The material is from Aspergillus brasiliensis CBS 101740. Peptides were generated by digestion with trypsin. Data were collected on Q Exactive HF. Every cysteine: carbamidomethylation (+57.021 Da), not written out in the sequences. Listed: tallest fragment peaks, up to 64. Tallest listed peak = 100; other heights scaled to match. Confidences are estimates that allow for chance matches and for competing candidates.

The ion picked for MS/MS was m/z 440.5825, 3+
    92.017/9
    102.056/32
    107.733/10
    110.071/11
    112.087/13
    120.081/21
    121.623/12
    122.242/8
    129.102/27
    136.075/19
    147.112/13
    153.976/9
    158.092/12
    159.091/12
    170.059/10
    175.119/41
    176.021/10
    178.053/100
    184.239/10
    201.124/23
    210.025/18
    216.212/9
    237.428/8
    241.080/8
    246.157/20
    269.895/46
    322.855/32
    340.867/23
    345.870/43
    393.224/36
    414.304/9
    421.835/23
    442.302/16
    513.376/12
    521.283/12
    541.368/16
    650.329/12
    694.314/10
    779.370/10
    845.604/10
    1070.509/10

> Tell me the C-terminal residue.
That is arginine (R).

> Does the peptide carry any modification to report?
No, there is none to report.

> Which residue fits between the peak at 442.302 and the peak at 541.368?
The observed gap, 99.066, agrees with the residue mass of valine (V), 99.068.

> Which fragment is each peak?
m/z 175.119: y1 +R
m/z 246.157: y2 +A
m/z 393.224: y3 +F
m/z 521.283: y4 +Q
m/z 650.329: y5 +E
m/z 779.370: y6 +E
m/z 442.302: b4
m/z 541.368: b5 +V
m/z 158.092: y1-NH3
m/z 414.304: a4
m/z 513.376: a5
m/z 102.056: imm. E
m/z 112.087: imm. R-NH3
m/z 120.081: imm. F

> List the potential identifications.
KISLVEEQFAR (99%)

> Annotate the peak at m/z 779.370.
Ion y6 is the peak at m/z 779.370: the last 6 residues (EEQFAR), charge 1+.

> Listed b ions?
b4 and b5.